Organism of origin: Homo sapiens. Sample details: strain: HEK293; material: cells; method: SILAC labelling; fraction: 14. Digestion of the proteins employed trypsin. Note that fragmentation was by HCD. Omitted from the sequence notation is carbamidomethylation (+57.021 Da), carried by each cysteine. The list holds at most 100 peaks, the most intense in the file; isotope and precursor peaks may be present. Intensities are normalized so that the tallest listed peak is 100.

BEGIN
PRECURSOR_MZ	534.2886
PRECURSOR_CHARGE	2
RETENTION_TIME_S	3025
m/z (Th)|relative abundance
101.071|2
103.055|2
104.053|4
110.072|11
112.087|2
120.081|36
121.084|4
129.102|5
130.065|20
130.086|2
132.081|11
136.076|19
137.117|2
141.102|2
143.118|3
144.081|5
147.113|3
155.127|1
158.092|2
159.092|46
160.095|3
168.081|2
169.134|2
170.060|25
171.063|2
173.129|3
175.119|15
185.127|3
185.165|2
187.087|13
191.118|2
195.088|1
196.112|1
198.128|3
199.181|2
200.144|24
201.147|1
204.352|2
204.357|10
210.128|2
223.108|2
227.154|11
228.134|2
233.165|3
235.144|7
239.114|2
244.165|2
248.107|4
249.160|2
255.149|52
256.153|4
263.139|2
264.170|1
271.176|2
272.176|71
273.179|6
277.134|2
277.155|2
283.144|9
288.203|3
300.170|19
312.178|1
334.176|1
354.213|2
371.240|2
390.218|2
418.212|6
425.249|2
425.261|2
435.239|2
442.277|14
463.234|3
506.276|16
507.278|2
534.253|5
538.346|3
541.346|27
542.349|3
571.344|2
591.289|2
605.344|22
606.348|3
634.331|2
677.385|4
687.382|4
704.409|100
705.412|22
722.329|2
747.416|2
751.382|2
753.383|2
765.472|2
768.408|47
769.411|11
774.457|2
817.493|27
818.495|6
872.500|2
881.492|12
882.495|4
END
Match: WLYVAM[+15.9949]LR [99%]
From protein: Anaphase-promoting complex subunit 4 (ANAPC4, Q9UJX5); Measured neutral mass: 1066.563 Da; Residues whose order the peaks leave open: none
Peak labels: 104.053 imm. M, 112.087 imm. R-NH3, 136.076 imm. Y, 158.092 y1-NH3, 159.092 imm. W, 160.095 imm. W M+1, 175.119 y1, 271.176 y2-NH3, 272.176 a2, 273.179 a2 M+1, 288.203 y2, 300.170 b2, 334.176 int. YVA, 371.240 y3-CH4SO, 418.212 y3-NH3, 435.239 y3, 442.277 y4-CH4SO, 463.234 b3, 506.276 y4, 507.278 y4 M+1, 541.346 y5-CH4SO, 542.349 y5-CH4SO M+1, 605.344 y5, 606.348 y5 M+1, 704.409 y6-CH4SO, 705.412 y6-CH4SO M+1, 751.382 y6-NH3, 768.408 y6, 769.411 y6 M+1, 817.493 y7-CH4SO, 818.495 y7-CH4SO M+1, 881.492 y7, 882.495 y7 M+1